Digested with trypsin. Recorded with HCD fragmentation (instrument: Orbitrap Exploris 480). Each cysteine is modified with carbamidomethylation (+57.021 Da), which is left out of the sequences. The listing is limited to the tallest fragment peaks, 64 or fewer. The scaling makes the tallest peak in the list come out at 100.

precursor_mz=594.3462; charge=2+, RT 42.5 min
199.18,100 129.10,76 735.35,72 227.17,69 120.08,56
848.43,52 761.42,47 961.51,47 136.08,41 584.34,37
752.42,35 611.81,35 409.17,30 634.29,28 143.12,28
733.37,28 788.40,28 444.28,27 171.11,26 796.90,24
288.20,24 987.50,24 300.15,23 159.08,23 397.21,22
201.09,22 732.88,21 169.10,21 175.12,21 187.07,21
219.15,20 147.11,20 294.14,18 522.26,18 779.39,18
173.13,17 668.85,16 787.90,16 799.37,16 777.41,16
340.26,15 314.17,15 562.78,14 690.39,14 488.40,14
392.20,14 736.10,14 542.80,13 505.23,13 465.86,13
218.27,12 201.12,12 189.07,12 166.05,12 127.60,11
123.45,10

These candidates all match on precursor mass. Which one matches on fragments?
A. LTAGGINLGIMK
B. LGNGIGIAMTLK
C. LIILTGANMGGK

Option C: LIILTGANMGGK.

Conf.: 99%
Ions assigned: y1 = 147.11; y4 = 392.20; y7 = 634.29; y8 = 735.35; y9 = 848.43; y10 = 961.51; b2 = 227.17; b3 = 340.26; y1-H2O = 129.10; a2 = 199.18